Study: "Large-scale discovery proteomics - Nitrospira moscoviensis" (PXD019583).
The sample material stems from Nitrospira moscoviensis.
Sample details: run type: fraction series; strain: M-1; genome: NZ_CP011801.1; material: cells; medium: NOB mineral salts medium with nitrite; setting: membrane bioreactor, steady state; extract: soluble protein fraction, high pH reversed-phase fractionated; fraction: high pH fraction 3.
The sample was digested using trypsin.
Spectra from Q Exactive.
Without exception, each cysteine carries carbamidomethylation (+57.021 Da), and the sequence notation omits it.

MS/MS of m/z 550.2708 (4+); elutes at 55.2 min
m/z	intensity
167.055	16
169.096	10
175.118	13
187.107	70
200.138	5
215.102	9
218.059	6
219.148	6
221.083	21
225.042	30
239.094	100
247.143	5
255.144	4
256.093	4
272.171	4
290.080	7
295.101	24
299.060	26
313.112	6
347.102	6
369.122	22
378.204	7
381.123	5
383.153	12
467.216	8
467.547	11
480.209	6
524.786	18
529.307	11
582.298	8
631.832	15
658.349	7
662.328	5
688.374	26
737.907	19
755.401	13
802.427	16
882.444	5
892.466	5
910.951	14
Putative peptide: DVYGCEVLVDRHPESGLPR (very strong)
PTMs: only the fixed ones | Molecular formula: C94H148N28O31S | Calculated mass: 2197.0586 Da | Precursor mass error: -2.0 ppm | Cleavages seen: 15 of 18 | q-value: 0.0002 | Organism: Nitrospira moscoviensis | Observed mass: 2197.054 Da | Stretches of unproven order: D1-V2, S15-L17
Fragment annotation:
- y1, 175.118
- a2, 187.107
- b2, 215.102
- internal GC, 218.059
- y2-NH3, 255.144
- y2, 272.171
- internal CE, 290.080
- internal GCE, 347.102
- y7^2, 378.204
- internal YGC, 381.123
- y9^2, 524.786
- y5, 529.307
- y10^2, 582.298
- y11^2, 631.832
- y6, 658.349
- y12^2, 688.374
- y13^2, 737.907
- y7, 755.401
- y14^2, 802.427
- y15^2, 882.444
- y8, 892.466
- y16^2, 910.951